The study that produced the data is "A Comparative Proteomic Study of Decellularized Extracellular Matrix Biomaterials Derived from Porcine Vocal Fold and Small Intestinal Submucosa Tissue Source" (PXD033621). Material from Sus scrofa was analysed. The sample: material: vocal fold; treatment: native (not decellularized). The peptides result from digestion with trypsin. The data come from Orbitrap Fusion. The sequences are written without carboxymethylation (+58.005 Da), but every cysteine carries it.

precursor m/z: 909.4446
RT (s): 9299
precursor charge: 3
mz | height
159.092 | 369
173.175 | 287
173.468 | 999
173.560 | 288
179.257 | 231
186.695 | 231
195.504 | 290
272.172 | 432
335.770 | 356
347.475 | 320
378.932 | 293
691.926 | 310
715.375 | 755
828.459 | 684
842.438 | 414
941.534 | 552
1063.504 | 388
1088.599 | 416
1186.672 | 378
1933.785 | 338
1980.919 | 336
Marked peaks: 272.172 y_2 +PR | 715.375 y_6 | 828.459 y_7 +L | 159.092 imm(W)
Match: GVDCPYLATYVDWPFLLESQVPR (confidence 0.60)
Measured neutral mass: 2725.312 Da